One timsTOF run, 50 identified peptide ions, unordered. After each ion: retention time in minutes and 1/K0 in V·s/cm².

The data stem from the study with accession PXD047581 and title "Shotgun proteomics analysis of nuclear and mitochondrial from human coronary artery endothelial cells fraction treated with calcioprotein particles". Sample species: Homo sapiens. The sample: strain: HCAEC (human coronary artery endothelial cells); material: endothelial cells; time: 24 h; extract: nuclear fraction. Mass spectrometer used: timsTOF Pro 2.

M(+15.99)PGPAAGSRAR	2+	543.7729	14.8	0.869
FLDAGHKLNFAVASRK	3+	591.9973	20.5	0.871
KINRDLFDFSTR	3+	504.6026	23.1	0.794
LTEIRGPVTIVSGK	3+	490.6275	24.2	0.746
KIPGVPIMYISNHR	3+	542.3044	27.5	0.866
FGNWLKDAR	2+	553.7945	19.2	0.897
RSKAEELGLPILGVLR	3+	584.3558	41.1	0.871
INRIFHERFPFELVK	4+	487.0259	32.5	0.804
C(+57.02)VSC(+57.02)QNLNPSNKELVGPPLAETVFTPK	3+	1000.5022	39.9	1.040
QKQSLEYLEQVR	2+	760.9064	19.4	1.008
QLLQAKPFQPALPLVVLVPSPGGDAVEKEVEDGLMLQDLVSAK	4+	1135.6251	53.0	1.135
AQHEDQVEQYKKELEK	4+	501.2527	11.8	0.772
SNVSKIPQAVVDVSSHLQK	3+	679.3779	28.2	0.962
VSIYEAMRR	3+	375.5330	16.8	0.717
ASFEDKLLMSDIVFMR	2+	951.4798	47.5	1.151
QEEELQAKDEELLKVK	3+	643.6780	20.4	0.896
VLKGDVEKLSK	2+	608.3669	9.1	0.926
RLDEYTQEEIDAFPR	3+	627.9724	29.8	0.892
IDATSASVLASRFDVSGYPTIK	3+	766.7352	41.7	1.048
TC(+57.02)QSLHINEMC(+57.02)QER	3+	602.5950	14.5	0.852
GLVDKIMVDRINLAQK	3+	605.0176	33.7	0.861
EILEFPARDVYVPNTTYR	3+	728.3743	38.4	0.915
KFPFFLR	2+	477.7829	33.3	0.845
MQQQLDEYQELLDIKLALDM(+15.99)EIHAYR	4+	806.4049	50.1	1.024
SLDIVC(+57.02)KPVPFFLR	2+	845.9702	43.8	1.110
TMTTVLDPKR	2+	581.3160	13.6	0.907
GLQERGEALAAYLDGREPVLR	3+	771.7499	36.0	1.029
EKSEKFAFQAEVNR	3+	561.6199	14.7	0.795
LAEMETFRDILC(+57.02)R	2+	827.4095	38.3	1.098
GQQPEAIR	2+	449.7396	8.2	0.787
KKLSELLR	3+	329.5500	10.7	0.707
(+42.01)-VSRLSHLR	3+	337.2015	13.4	0.697
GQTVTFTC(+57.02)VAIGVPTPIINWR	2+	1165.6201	51.0	1.253
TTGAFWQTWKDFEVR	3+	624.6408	42.5	0.851
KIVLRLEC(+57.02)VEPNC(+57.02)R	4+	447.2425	21.6	0.781
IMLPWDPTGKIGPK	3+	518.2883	39.0	0.745
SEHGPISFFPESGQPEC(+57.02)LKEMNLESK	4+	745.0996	37.2	0.977
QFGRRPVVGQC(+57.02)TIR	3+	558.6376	11.7	0.841
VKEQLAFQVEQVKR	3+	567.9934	17.7	0.836
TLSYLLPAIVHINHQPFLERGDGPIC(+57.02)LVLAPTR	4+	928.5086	50.2	1.035
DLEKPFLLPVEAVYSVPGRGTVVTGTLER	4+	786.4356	48.2	1.044
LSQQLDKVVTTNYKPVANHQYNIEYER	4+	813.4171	26.6	1.039
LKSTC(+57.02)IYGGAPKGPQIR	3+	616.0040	15.5	0.912
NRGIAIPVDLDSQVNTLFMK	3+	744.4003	46.6	0.906
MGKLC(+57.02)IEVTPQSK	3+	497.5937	19.8	0.754
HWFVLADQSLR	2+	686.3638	33.1	0.985
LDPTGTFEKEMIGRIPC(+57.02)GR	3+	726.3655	35.5	0.963
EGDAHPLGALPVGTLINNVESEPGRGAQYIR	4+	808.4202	43.1	1.059
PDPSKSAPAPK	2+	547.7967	7.4	0.859
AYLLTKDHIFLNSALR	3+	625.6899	33.0	0.852